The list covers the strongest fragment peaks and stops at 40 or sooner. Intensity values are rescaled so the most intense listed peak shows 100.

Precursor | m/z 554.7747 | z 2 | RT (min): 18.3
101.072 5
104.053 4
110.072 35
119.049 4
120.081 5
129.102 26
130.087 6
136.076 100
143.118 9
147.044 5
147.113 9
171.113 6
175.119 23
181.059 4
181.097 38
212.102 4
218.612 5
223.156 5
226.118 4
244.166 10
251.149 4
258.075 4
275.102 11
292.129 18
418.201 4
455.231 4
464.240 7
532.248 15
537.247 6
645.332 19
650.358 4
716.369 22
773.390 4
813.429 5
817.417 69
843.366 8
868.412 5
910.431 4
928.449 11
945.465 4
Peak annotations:
| m/z | ion |
|---|---|
| 175.12 | y1 +R |
| 418.20 | y3 +NE |
| 532.25 | y4 +N |
| 645.33 | y5 +L |
| 716.37 | y6 +A |
| 817.42 | y7 +T |
| 292.13 | b2 +YQ |
| 928.45 | y8-NH3 |
| 464.24 | y8-H2O 2+ |
| 275.10 | b2-NH3 |
| 101.07 | imm(Q) |
| 136.08 | imm(Y) |
Candidate: YQTALNNER [near certain, 99%]
PTMs: none | Molecular formula: C46H73N15O17 | Calculated mass: 1107.5309 Da | Error: +3.6 ppm | Share of listed intensity explained: 57% | Bond coverage: 6 of 8 | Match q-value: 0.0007 | Observed mass: 1107.535 Da | Order not fixed by the main ion series: Y1-Q2, N7-E8

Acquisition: The digest was prepared with trypsin. Instrument: Q Exactive.